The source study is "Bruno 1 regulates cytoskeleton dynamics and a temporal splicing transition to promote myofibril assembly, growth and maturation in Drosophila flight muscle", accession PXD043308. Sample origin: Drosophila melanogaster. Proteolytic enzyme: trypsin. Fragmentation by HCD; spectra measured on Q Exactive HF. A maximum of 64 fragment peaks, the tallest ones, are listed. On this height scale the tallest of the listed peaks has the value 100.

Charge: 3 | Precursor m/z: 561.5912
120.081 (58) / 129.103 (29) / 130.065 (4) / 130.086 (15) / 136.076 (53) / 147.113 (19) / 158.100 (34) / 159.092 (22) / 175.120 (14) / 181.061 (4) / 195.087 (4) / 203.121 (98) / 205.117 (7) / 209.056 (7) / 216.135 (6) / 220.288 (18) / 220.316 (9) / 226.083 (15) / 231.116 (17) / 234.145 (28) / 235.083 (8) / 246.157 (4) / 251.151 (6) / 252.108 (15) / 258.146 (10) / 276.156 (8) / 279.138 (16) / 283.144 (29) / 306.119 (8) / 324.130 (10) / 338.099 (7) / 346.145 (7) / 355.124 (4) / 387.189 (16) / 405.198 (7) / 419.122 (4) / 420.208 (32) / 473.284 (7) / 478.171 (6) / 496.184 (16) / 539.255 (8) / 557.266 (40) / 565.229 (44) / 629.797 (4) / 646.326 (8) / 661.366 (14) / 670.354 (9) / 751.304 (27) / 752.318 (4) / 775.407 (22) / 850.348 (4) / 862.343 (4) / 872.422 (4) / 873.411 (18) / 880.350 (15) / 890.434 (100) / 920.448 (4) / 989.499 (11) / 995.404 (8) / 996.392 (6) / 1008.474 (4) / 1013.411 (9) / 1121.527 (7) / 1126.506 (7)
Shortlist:
  FYNHNSSYIHGESK 99%
Modified residues: none | Mass error: +2.0 ppm | Backbone bonds with an ion: 9 of 13 | From protein: Rasputin (rin, Q9NH72) | Observed mass: 1681.752 Da | Order not shown by the fragments: F1-N3, N5-S6, G11-E12
Peak annotations: 120.081 -> F immonium, 129.103 -> y1-H2O, 130.086 -> y1-NH3, 136.076 -> Y immonium, 147.113 -> y1, 216.135 -> y2-H2O, 234.145 -> y2, 279.138 -> y5(2+), 283.144 -> a2, 306.119 -> internal-HGE-H2O, 324.130 -> internal-HGE, 420.208 -> y4, 539.255 -> y5-H2O, 557.266 -> y5, 629.797 -> y11(2+), 670.354 -> y6, 850.348 -> b7, 920.448 -> y8, 995.404 -> b8-H2O, 996.392 -> b8-NH3, 1013.411 -> b8, 1121.527 -> y10, 1126.506 -> b9
Probable second peptide in the scan: ENEWC(+57.02)EEK/2 at m/z 562.22, with 276.156 -> y2, 405.198 -> y3, 565.229 -> y4, 751.304 -> y5, 880.350 -> y6